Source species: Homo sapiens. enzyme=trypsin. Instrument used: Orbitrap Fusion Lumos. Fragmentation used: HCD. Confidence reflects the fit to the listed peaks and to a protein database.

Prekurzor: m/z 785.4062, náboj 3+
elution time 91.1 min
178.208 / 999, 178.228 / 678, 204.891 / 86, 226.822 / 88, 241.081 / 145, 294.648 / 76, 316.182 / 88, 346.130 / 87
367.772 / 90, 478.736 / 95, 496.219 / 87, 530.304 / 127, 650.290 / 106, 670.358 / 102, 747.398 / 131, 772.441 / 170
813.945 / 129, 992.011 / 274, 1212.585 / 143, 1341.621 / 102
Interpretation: [Acetyl]-SELDQLRQEAEQLK[GG]NQIR, 90%
Mods: acetylation on the N-terminus and a diglycine remnant of ubiquitin on K14; Precursor error: -0.8 ppm; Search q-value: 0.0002; Organism: Homo sapiens; Precursor neutral mass: 2353.197 Da; Residues the ladder does not order: S1-L3, D4-L6, R7-A10, Q12-L13, N15-R18
Explained peaks:
- b2-H2O, 241.081
- y4, 530.304
- y5, 772.441
- y12(2+), 813.945
- y15(2+), 992.011
- b10, 1212.585
- b11, 1341.621